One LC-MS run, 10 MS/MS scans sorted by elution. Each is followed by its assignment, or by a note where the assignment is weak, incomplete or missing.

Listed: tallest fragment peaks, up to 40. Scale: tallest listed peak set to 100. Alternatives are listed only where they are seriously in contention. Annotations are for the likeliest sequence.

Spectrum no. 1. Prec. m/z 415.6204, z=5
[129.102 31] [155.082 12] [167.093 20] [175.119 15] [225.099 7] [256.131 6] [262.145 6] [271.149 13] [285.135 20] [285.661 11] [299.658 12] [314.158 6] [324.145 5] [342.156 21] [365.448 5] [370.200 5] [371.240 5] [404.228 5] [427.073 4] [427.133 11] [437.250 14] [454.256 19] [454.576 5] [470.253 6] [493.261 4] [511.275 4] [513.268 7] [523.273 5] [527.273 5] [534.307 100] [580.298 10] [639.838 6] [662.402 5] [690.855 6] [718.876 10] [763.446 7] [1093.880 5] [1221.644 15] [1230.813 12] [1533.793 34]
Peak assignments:
y1	175.119
y3	437.250
y4	534.307
y5	662.402
y6	763.446
y10++	639.838
y12++	718.876
y13	1533.793
b2	285.135
b3	342.156
b4	470.253
b5++	271.149
b3-H2O	324.145
b5-H2O	523.273
b5-H2O++	262.145
a3	314.158
int. PG	155.082
int. HS	225.099
int. PGT	256.131
int. FGKA	404.228
Candidate sequences:
  HFGKAPGTPHSH[Carbamidomethyl]TKPYVR | doubtful
  HFGKAPGTPH[Carbamidomethyl]SHTKPYVR | doubtful
The fragments leave the site open.

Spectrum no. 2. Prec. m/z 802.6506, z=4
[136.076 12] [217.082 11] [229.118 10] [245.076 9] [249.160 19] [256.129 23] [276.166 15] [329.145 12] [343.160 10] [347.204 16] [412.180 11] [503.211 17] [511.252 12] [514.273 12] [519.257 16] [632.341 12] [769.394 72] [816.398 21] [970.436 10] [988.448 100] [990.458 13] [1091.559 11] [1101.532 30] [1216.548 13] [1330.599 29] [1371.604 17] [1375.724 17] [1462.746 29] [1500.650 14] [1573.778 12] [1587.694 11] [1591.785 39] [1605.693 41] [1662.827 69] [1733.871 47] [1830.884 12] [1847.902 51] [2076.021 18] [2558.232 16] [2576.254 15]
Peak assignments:
y5	514.273
y8	769.394
y10	1091.559
y13	1375.724
y14	1462.746
y15	1591.785
y16	1662.827
y17	1733.871
y18	1847.902
y20	2076.021
y25	2576.254
b4	519.257
b5	632.341
y15-H2O	1573.778
y18-NH3	1830.884
y25-H2O	2558.232
a2	249.160
int. ES	217.082
int. LD	229.118
int. PSA	256.129
int. DLN	343.160
imm(Y)	136.076
Candidate sequences:
  IYQNIQDGSLDLNAAESGVQH[Carbamidomethyl]KPSAPQGGR | doubtful
  IYQNIQDGSLDLNAAESGVQHK[Carbamidomethyl]PSAPQGGR | doubtful
The fragments leave the site open.

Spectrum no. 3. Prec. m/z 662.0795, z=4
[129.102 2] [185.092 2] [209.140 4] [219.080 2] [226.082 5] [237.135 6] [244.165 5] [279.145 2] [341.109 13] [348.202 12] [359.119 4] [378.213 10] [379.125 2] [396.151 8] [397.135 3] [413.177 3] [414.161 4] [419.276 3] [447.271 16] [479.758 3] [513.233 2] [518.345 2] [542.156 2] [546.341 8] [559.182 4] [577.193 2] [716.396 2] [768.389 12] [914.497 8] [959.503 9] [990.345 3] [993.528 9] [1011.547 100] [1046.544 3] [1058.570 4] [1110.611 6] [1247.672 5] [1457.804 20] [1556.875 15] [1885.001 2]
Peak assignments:
y2	244.165
y6	716.396
y8	914.497
y9	1011.547
y10	1110.611
y11	1247.672
y13	1457.804
y14	1556.875
y17	1885.001
b3	359.119
b5	577.193
b9	990.345
y1-H2O	129.102
y9-H2O	993.528
b2-H2O	226.082
b3-H2O	341.109
b5-H2O	559.182
int. SP	185.092
int. HV-CO	209.140
int. MS	219.080
int. HV	237.135
int. PIH	348.202
int. PSN[Deamidated]N	414.161
int. VPIH	447.271
int. PSN[Deamidated]NV	513.233
Candidate sequences:
  ENDMSPSN[Deamidated]NVVPIHVPPTTENKPK | tentative
  ENDMSPSNN[Deamidated]VVPIHVPPTTENKPK | tentative
  ENDMSPSNNVVPIHVPPTTENKPK with an M+1 precursor | doubtful

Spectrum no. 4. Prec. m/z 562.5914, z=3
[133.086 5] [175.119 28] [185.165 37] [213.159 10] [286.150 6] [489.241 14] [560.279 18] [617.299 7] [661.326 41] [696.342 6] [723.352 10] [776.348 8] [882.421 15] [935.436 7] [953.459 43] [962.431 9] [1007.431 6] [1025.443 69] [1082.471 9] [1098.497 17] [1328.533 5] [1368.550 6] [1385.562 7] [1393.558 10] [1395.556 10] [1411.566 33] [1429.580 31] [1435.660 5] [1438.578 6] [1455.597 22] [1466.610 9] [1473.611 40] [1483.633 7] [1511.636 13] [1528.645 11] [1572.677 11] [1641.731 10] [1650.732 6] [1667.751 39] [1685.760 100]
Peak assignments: -
Candidate sequences: not identified

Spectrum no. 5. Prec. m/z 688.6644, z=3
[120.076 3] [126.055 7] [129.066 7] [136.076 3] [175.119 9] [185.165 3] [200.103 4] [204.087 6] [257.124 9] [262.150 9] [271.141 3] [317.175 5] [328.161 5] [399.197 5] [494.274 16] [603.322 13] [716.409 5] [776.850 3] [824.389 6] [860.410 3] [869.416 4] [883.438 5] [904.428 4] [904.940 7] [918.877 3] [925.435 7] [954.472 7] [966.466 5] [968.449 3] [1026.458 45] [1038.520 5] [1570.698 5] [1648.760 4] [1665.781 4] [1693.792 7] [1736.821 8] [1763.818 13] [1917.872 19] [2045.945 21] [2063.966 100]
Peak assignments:
y1	175.119
y4	494.274
y7	824.389
y8	925.435
y9	1038.520
y13++	776.850
y14	1665.781
y15	1736.821
y16++	904.428
y17++	968.449
b2	129.066
b3	257.124
b4	328.161
b5	399.197
b10	1026.458
b15	1570.698
y14-NH3	1648.760
y15-NH3++	860.410
p	2063.966
int. AQA	271.141
imm(Y)	136.076
Candidate sequences:
  GAQAAIVVYDITNTDTFAR with a potassium ion in place of a proton (+37.956 Da) (unlocalised) | fairly confident

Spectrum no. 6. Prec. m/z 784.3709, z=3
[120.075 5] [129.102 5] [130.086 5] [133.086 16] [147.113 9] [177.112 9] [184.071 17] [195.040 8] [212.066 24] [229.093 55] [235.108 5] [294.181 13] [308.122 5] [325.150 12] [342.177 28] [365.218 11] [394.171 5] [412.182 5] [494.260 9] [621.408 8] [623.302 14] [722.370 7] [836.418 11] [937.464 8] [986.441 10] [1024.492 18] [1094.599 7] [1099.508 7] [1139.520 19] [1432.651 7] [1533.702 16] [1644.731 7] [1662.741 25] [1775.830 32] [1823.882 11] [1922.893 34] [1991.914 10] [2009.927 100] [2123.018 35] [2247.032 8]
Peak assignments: -
Candidate sequences: none found

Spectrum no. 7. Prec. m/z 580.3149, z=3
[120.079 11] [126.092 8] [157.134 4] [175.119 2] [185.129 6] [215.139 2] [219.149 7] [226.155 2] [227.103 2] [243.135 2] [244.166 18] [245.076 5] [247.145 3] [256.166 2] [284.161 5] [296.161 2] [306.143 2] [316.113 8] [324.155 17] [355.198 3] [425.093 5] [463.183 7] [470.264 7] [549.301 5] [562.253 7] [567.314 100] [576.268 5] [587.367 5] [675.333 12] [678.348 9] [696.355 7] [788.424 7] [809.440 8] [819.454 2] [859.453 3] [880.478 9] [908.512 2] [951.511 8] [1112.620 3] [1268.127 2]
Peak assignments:
y2	244.166
y4	470.264
y5	567.314
y5++	284.161
y6	696.355
y7	809.440
y8	880.478
y9	951.511
b2	247.145
b5	562.253
b6	675.333
b7	788.424
b8	859.453
y2-H2O	226.155
y3-H2O	355.198
y5-H2O	549.301
y6-H2O	678.348
a2	219.149
int. AI-CO	157.134
int. AI	185.129
int. LE-CO	215.139
int. EP	227.103
int. LE	243.135
int. DE	245.076
int. LAA	256.166
int. EPP-H2O	306.143
int. DEA	316.113
int. EPP	324.155
int. FDEA	463.183
imm(F)	120.079
Candidate sequences:
  VFDEAILAALEPPEPK | confident

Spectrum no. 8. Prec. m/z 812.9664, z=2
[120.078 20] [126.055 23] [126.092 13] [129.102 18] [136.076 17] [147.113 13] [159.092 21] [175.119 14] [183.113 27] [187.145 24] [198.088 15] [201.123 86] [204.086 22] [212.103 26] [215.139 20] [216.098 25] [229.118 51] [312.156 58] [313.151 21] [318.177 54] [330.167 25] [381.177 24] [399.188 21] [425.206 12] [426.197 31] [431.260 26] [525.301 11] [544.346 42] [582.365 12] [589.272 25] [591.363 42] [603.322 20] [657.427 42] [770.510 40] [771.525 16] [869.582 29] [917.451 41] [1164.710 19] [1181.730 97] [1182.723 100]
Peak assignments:
y1	147.113
y3	318.177
y4	431.260
y5	544.346
y6	657.427
y7	770.510
y8	869.582
y11	1181.730
y11++	591.363
b2	229.118
b3	330.167
y1-H2O	129.102
y11-NH3	1164.710
y11-H2O++	582.365
b3-H2O	312.156
b4-H2O	426.197
a2	201.123
int. LT-CO	187.145
int. TN-H2O	198.088
int. NP	212.103
int. LT	215.139
int. TN	216.098
int. TNP	313.151
int. PNTVI	525.301
y11 M+1	1182.723
Candidate sequences:
  N[Deamidated]LTNPNTVIILIGNK | confident

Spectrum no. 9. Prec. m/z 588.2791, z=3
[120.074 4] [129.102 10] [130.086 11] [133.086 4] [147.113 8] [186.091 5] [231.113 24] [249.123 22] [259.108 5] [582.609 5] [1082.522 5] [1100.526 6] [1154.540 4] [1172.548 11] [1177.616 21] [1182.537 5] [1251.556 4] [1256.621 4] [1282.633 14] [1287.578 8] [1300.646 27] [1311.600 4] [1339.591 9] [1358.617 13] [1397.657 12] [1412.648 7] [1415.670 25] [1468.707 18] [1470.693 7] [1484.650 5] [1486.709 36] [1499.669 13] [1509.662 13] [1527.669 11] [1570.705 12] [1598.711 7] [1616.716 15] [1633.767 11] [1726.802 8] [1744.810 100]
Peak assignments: -
Candidate sequences: no peptide assigned

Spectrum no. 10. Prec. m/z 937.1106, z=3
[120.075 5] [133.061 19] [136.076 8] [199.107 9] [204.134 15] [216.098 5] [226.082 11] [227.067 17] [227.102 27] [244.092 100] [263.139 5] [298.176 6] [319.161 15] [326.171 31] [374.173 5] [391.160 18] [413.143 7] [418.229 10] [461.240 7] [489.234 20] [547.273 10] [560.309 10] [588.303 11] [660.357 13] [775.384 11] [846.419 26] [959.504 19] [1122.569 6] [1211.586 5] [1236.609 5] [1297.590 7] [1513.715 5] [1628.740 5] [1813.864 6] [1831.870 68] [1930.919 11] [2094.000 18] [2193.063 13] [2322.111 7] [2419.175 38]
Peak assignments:
y2	204.134
y3	319.161
y4	418.229
y5	547.273
y6	660.357
y7	775.384
y8	846.419
y9	959.504
y10	1122.569
y11	1236.609
y16	1831.870
y18	2094.000
y19	2193.063
y20	2322.111
y21	2419.175
b2	244.092
b3	391.160
y16-H2O	1813.864
b2-H2O	226.082
b2-NH3	227.067
a2	216.098
int. PT	199.107
int. PE	227.102
int. VY	263.139
int. VPT	298.176
int. PEV	326.171
int. FPE	374.173
int. FE[Cation:Na]N	413.143
int. YVPT	461.240
int. PEVY	489.234
int. PEVYV	588.303
imm(Y)	136.076
Candidate sequences:
  DQFPEVYVPTVFENYIADIEVDGK and a sodium ion in place of a proton (+21.982 Da), position not fixed by the fragments | fairly confident

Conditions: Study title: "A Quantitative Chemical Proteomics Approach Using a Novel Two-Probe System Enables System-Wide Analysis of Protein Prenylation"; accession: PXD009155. Organisms in this study: Homo sapiens and Mus musculus. Digested with trypsin. Spectrometer: Q Exactive.